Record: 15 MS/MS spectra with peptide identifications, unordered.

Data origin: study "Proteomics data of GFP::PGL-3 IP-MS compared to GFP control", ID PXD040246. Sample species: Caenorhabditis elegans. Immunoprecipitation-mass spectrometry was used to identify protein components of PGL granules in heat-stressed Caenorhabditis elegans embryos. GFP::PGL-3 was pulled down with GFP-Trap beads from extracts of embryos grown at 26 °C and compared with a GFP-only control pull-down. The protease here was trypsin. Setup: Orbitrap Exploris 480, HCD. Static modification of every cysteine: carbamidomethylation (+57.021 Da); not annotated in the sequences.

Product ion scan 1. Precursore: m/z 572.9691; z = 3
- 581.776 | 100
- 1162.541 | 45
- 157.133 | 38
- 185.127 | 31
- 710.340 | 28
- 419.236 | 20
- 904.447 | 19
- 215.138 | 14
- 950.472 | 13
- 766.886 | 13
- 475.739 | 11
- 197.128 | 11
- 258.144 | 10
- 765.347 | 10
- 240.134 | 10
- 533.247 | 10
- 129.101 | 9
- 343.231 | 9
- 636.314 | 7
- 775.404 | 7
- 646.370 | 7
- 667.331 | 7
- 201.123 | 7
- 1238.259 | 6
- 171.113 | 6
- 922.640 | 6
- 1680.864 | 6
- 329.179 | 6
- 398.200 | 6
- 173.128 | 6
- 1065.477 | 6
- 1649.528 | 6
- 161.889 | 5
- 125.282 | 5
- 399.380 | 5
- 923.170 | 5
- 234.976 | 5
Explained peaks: 157.133 is a2, 171.113 is int GI, 173.128 is int IS-CO, 185.127 is b2, 201.123 is int IS, 240.134 is int KE-H2O, 258.144 is int KE, 329.179 is int AISG, 398.200 is int PDGK, 475.739 is y8++, 533.247 is y9++, 581.776 is y10++, 636.314 is y5, 710.340 is y13++, 765.347 is y6, 766.886 is y14++, 950.472 is y8, 1065.477 is y9, 1162.541 is y10
Potential peptides:
* LAISGIPDGKEEQFGR, 0.90
Cleavages seen: 7 of 15; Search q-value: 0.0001; Measured neutral mass: 1715.885 Da

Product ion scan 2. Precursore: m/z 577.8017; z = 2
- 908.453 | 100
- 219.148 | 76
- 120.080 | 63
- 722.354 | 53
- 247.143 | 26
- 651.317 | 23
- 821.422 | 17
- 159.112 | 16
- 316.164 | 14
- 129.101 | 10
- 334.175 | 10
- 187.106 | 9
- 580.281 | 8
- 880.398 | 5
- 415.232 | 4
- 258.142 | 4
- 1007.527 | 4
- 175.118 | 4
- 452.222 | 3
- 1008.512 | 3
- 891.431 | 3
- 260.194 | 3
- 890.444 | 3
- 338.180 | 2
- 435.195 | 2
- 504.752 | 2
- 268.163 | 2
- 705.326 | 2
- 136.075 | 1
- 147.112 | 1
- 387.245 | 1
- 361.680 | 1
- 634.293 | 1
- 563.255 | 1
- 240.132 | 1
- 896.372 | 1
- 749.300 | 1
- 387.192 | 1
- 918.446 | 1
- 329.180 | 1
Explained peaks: 120.080 is imm F, 136.075 is imm Y, 159.112 is int VS-CO, 175.118 is y1, 187.106 is int VS, 219.148 is a2, 240.132 is int SVA-H2O, 247.143 is b2, 258.142 is int SVA, 316.164 is b3-H2O, 329.180 is int SVAA, 334.175 is b3, 338.180 is y2, 361.680 is y6++, 415.232 is b4-H2O, 435.195 is y3-NH3, 452.222 is y3, 563.255 is y4-NH3, 580.281 is y4, 634.293 is y5-NH3, 651.317 is y5, 705.326 is y6-NH3, 722.354 is y6, 821.422 is y7, 890.444 is y8-H2O, 891.431 is y8-NH3, 908.453 is y8, 1007.527 is y9
Potential peptides:
* FVSVAAQNYR, 0.99
Cleavages seen: 9 of 9; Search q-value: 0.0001; Measured neutral mass: 1153.589 Da

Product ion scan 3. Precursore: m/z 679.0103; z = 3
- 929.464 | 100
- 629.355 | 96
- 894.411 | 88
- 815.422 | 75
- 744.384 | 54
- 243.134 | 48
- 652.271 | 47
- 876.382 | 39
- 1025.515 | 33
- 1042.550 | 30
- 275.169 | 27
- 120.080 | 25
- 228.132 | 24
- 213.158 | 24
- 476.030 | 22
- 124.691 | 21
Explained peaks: 213.158 is int VL, 228.132 is int LN, 243.134 is int LE, 275.169 is y2, 629.355 is y6, 652.271 is b6, 744.384 is y7, 815.422 is y8, 876.382 is b8-H2O, 929.464 is y9, 1025.515 is y10-NH3, 1042.550 is y10
Potential peptides:
* CYGTAVLEVLNADGPSIQK, 0.90
Cleavages seen: 7 of 18; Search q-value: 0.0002; Measured neutral mass: 2034.009 Da

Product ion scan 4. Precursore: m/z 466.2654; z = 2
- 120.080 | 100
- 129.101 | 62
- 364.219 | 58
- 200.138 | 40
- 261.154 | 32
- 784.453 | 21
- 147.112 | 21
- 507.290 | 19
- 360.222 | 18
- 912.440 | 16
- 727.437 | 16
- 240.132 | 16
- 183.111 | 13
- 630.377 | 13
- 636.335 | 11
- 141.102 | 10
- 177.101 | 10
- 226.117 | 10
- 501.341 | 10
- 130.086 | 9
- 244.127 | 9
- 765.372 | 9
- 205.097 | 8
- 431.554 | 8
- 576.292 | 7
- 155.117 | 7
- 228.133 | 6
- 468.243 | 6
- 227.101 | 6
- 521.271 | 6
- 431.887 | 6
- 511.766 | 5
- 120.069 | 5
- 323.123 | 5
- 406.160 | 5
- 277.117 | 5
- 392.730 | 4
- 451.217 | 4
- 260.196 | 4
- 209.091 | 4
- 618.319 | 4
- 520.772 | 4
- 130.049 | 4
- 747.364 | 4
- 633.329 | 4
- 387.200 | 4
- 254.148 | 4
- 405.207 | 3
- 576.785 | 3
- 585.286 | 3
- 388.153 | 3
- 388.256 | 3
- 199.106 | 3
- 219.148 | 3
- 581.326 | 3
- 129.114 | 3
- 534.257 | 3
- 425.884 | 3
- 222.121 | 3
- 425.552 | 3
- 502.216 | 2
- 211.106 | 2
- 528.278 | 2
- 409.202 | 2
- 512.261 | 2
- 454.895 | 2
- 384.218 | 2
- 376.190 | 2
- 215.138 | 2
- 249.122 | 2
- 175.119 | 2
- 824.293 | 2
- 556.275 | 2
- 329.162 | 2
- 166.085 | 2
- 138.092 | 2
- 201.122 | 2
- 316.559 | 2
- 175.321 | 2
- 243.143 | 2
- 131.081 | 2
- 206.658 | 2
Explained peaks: 120.080 is imm F, 129.101 is y1-H2O, 130.086 is y1-NH3, 147.112 is y1, 177.101 is a2, 205.097 is b2, 260.196 is y2, 364.219 is y6++, 384.218 is y7-NH3++, 388.256 is y3, 392.730 is y7++, 468.243 is int PELQ, 501.341 is y4, 581.326 is int PELQI, 630.377 is y5, 727.437 is y6, 784.453 is y7
Potential peptides:
* FGPELQIK, 0.99
Cleavages seen: 7 of 7; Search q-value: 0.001; Measured neutral mass: 930.516 Da

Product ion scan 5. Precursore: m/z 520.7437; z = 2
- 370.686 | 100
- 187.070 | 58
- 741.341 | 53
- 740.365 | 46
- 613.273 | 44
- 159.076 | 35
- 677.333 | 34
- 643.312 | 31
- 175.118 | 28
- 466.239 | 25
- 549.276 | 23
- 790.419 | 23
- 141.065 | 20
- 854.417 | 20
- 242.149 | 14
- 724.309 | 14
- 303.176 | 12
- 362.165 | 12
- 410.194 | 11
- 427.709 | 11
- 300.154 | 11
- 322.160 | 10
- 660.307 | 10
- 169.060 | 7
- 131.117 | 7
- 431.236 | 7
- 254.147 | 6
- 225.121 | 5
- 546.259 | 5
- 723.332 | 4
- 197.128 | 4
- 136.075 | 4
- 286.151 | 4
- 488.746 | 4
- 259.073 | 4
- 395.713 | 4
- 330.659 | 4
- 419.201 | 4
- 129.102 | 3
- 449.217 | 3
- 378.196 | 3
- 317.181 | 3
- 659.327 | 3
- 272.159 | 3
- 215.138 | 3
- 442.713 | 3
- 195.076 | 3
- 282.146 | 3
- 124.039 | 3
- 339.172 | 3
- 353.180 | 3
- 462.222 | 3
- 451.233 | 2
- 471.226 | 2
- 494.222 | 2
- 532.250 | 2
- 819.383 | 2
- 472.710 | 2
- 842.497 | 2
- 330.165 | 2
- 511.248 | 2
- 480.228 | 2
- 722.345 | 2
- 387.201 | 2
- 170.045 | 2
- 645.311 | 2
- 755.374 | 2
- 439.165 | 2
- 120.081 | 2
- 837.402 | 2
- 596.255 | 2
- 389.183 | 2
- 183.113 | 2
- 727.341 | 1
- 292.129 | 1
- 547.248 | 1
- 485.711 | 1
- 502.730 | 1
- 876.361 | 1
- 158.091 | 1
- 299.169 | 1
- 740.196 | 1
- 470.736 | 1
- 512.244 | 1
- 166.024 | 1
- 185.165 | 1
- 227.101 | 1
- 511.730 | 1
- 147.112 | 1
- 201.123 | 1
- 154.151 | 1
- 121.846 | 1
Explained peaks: 136.075 is imm Y, 158.091 is y1-NH3, 159.076 is a2, 169.060 is b2-H2O, 175.118 is y1, 187.070 is b2, 242.149 is int LQ, 272.159 is a3, 282.146 is b3-H2O, 286.151 is y2-NH3, 292.129 is int YQ, 300.154 is b3, 303.176 is y2, 389.183 is int LQM[Oxidation], 395.713 is y6-CH4SO++, 419.201 is y6-NH3++, 427.709 is y6++, 439.165 is int QM[Oxidation]Y, 449.217 is y3-NH3, 466.239 is y3, 488.746 is prec-CH4SO++, 511.248 is b5-CH4SO, 549.276 is y4-CH4SO, 613.273 is y4, 677.333 is y5-CH4SO, 724.309 is y5-NH3, 790.419 is y6-CH4SO, 854.417 is y6
Potential peptides:
* GELQM[Oxidation]YQR, 0.99
Cleavages seen: 6 of 7; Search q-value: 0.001; Measured neutral mass: 1039.473 Da

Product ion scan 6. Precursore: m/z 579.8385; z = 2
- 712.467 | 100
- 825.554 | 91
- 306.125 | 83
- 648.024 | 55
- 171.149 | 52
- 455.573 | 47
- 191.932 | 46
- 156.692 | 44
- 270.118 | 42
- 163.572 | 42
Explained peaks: 306.125 is a2, 712.467 is y6, 825.554 is y7
Potential peptides:
* M[Oxidation]WITLLIPR, 0.90
Cleavages seen: 2 of 8; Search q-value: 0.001; Measured neutral mass: 1157.662 Da

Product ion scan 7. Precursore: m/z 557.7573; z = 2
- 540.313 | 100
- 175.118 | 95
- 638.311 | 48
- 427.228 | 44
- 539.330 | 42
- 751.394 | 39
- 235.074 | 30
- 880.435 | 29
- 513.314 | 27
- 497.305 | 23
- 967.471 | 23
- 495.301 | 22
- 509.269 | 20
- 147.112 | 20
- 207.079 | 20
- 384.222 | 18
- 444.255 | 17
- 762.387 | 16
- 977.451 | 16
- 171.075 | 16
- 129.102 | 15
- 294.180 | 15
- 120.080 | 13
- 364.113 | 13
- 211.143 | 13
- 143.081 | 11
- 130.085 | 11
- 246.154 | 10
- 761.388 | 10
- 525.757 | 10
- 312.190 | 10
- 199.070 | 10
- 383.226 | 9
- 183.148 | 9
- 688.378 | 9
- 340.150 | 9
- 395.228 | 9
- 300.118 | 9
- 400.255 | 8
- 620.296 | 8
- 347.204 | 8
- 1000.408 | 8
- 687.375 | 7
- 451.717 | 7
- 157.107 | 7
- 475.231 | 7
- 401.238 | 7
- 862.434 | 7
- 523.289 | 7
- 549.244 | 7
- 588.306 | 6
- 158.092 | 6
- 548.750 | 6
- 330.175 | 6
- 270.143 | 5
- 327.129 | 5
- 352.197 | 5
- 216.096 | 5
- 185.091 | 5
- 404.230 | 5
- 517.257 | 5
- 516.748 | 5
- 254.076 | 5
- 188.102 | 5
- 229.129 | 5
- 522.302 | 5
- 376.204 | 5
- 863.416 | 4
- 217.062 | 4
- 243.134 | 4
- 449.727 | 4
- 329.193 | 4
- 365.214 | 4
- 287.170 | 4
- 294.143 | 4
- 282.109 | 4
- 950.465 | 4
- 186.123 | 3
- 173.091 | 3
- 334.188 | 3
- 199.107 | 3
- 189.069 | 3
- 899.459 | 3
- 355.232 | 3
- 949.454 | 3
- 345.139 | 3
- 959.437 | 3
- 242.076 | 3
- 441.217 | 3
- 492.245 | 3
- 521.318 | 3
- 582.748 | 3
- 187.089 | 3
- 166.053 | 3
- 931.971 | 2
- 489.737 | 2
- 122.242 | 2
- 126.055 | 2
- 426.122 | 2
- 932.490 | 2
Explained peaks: 120.080 is imm F, 129.102 is y1-H2O, 130.085 is y1-NH3, 147.112 is y1, 171.075 is b2-CH4SO, 207.079 is a2, 217.062 is b2-H2O, 235.074 is b2, 294.180 is y2, 300.118 is b3-CH4SO, 327.129 is int ENT-H2O, 345.139 is int ENT, 364.113 is b3, 376.204 is y6++, 395.228 is y3, 475.231 is y8-H2O++, 492.245 is y4-NH3, 509.269 is y4, 525.757 is prec-CH4SO++, 548.750 is prec-H2O++, 549.244 is prec-NH3++, 620.296 is y5-H2O, 638.311 is y5, 751.394 is y6, 862.434 is y7-H2O, 863.416 is y7-NH3, 880.435 is y7, 949.454 is y8-H2O, 950.465 is y8-H2O M+1, 967.471 is y8
Potential peptides:
* M[Oxidation]SEIENTFK, 0.99
Cleavages seen: 8 of 8; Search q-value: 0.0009; Measured neutral mass: 1113.500 Da

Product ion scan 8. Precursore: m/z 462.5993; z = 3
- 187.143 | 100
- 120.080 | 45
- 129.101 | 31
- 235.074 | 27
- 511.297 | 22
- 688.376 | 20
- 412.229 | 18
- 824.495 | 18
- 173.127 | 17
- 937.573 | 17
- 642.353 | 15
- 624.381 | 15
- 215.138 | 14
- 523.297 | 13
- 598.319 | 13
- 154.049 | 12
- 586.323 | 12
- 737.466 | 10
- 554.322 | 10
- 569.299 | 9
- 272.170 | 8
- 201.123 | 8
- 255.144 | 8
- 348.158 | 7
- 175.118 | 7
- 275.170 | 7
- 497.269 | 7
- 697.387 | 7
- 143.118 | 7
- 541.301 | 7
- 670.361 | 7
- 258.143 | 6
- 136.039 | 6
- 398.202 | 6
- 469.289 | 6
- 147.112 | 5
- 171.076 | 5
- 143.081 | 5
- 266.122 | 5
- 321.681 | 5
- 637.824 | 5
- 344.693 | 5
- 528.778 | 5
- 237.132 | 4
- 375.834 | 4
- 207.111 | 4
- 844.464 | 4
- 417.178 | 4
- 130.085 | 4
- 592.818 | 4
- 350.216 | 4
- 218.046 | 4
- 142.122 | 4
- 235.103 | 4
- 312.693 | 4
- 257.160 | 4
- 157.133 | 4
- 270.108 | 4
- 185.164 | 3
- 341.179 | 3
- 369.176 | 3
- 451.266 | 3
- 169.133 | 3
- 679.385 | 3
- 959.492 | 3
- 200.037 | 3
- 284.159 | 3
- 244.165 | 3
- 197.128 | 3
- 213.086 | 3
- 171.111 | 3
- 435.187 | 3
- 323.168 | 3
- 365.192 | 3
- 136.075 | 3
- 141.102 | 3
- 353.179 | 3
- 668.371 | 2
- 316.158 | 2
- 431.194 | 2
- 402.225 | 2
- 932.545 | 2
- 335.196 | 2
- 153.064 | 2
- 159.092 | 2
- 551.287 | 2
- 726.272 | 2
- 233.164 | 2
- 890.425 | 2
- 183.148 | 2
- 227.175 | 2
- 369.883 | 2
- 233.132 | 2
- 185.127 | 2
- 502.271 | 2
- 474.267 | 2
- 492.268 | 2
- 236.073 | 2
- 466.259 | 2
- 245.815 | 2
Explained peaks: 129.101 is y1-H2O, 130.085 is y1-NH3, 147.112 is y1, 187.143 is a2, 197.128 is b2-H2O, 215.138 is b2, 257.160 is y2-H2O, 258.143 is y2-NH3, 275.170 is y2, 284.159 is b3-H2O, 312.693 is y5++, 348.158 is int LSM[Oxidation], 350.216 is int IVH, 365.192 is int VHQ, 412.229 is y3, 431.194 is b4-H2O, 435.187 is int SM[Oxidation]LS, 469.289 is y8++, 511.297 is y4, 586.323 is y10++, 624.381 is y5, 737.466 is y6, 824.495 is y7, 937.573 is y8
Potential peptides:
* TLSM[Oxidation]LSLIVHQK, 0.99
Cleavages seen: 9 of 11; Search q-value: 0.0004; Measured neutral mass: 1384.776 Da

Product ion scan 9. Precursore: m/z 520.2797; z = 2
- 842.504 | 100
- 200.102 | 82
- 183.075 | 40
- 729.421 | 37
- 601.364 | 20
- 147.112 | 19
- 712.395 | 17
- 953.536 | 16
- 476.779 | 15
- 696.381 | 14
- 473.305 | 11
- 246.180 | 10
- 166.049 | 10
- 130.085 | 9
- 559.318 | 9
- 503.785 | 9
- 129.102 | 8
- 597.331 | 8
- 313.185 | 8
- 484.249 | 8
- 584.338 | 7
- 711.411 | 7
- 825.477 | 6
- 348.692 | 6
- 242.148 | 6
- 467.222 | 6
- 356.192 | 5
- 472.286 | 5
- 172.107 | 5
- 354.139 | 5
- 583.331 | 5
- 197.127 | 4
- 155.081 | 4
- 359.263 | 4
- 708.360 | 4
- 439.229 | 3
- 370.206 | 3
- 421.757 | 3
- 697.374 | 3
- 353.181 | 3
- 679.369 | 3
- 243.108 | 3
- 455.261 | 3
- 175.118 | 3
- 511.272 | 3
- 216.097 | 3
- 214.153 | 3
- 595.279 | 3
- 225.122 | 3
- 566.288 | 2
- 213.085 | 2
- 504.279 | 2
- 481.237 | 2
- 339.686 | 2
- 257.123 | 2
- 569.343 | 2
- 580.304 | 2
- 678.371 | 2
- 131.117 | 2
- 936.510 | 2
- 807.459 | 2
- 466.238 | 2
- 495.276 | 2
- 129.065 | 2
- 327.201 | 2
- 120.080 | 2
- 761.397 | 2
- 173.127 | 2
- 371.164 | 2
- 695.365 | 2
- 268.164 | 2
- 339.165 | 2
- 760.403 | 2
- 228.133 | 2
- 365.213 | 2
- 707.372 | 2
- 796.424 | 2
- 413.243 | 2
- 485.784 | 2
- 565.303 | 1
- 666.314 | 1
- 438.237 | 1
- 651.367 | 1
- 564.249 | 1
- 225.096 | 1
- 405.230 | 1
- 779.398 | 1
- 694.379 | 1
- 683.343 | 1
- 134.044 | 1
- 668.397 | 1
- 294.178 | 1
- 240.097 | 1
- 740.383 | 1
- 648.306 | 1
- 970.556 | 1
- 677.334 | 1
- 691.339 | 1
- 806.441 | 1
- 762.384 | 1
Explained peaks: 175.118 is y1, 213.085 is b2-H2O, 228.133 is y4-NH3++, 339.686 is y6-H2O++, 348.692 is y6++, 405.230 is y7++, 455.261 is y4-NH3, 472.286 is y4, 481.237 is b4, 511.272 is prec-H2O++, 559.318 is y5, 678.371 is y6-H2O, 696.381 is y6
Potential peptides:
* [Acetyl]-TSIHSPVTR, 0.90
Cleavages seen: 5 of 8; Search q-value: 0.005; Measured neutral mass: 1038.545 Da

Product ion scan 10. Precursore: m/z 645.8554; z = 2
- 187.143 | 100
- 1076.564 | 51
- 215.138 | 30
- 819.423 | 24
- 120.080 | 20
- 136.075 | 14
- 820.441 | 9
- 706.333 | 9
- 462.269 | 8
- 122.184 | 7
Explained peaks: 187.143 is a2, 215.138 is b2, 462.269 is y4, 706.333 is y6, 819.423 is y7, 1076.564 is y10
Potential peptides:
* TLSGILDEIAMK, 0.90
Cleavages seen: 4 of 11; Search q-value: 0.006; Measured neutral mass: 1289.696 Da

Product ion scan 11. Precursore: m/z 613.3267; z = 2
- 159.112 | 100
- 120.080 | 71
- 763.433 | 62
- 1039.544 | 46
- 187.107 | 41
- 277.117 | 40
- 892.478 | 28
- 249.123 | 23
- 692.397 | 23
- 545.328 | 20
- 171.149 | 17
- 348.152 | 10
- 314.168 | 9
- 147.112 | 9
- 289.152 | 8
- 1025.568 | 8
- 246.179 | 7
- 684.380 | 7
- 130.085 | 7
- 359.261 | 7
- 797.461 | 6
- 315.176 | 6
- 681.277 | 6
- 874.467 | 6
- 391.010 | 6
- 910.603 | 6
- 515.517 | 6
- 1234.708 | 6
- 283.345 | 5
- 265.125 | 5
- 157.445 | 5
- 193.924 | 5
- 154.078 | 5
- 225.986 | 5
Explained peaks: 120.080 is imm F, 130.085 is y1-NH3, 147.112 is y1, 159.112 is a2, 187.107 is b2, 246.179 is y2, 249.123 is int FE-CO, 277.117 is int FE, 348.152 is int FEA, 359.261 is y3, 545.328 is y5, 692.397 is y6, 763.433 is y7, 874.467 is y8-H2O, 892.478 is y8, 1039.544 is y9
Potential peptides:
* SVFEAFGEIVK, 0.99
Cleavages seen: 8 of 10; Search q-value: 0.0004; Measured neutral mass: 1224.639 Da

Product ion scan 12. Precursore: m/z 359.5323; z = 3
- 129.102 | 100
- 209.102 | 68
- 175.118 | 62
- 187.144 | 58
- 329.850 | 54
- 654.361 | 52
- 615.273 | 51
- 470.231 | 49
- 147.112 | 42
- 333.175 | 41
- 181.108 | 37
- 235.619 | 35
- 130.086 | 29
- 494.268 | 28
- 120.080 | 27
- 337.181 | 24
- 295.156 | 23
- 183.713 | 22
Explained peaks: 129.102 is y1-H2O, 130.086 is y1-NH3, 147.112 is y1, 181.108 is a2, 209.102 is b2, 235.619 is y4++, 333.175 is y3, 470.231 is y4, 494.268 is b5
Potential peptides:
* AHTLALHGEK, 0.99
Cleavages seen: 5 of 9; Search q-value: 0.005; Measured neutral mass: 1075.575 Da

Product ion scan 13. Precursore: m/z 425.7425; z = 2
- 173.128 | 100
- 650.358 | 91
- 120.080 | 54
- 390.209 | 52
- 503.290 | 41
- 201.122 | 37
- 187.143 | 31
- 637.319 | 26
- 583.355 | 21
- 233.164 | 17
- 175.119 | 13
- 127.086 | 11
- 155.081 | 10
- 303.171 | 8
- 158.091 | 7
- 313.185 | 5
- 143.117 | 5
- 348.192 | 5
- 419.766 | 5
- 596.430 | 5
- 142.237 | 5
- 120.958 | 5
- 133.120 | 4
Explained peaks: 120.080 is imm F, 158.091 is y1-NH3, 173.128 is a2, 175.119 is y1, 201.122 is b2, 348.192 is b3, 390.209 is y4, 503.290 is y5, 650.358 is y6
Potential peptides:
* SLFLSGAR, 0.98
Cleavages seen: 4 of 7; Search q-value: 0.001; Measured neutral mass: 849.470 Da

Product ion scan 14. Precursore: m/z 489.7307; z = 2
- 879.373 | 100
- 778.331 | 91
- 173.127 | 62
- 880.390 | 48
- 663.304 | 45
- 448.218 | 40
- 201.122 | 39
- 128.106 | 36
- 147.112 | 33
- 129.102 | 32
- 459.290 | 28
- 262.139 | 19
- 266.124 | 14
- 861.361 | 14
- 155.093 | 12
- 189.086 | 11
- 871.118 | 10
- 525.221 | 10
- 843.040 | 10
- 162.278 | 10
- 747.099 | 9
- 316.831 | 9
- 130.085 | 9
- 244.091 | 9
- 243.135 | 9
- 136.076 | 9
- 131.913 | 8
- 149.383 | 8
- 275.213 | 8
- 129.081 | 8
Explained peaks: 129.102 is y1-H2O, 130.085 is y1-NH3, 147.112 is y1, 173.127 is a2, 201.122 is b2, 262.139 is y2, 448.218 is y3, 663.304 is y5, 778.331 is y6, 861.361 is y7-H2O, 879.373 is y7
Potential peptides:
* VTDSQWDK, 0.99
Cleavages seen: 6 of 7; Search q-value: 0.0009; Measured neutral mass: 977.447 Da

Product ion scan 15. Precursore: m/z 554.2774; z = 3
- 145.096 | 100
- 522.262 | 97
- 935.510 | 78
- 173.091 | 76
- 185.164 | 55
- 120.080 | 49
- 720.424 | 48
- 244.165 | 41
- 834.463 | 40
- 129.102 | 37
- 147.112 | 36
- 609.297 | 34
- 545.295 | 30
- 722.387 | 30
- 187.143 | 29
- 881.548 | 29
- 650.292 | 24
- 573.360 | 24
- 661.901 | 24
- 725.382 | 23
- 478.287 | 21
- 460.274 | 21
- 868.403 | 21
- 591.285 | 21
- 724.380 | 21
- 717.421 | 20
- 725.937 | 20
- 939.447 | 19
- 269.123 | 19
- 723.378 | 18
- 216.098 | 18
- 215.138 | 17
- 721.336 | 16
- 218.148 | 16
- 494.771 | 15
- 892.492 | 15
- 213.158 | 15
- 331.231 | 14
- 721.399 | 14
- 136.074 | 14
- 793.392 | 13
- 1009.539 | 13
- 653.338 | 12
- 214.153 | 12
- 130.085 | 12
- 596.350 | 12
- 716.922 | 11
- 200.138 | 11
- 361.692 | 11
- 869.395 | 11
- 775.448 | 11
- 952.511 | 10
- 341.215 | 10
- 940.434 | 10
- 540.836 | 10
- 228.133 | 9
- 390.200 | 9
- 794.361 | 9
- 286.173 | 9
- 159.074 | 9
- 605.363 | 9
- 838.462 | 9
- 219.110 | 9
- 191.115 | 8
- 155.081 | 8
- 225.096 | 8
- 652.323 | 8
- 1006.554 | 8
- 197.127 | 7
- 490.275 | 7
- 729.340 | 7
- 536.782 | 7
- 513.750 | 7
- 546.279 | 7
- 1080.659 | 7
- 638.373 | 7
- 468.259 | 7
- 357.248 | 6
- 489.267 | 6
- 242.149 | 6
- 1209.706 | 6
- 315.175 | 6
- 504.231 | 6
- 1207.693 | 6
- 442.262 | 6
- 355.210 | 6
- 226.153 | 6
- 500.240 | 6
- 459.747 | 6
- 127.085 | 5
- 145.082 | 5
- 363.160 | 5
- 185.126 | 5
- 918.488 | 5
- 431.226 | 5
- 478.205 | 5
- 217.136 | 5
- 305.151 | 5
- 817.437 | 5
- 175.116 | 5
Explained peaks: 120.080 is imm F, 129.102 is y1-H2O, 130.085 is y1-NH3, 147.112 is y1, 225.096 is b2, 305.151 is b6++, 361.692 is b7++, 478.205 is b5-H2O, 591.285 is b6-H2O, 609.297 is b6, 650.292 is y6, 721.336 is y7, 722.387 is b7, 868.403 is y8, 939.447 is y9
Potential peptides:
* HSPSSLIAFASSEAEK, 0.85
* none of these, 0.15
Cleavages seen: 7 of 15; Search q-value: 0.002; Measured neutral mass: 1659.810 Da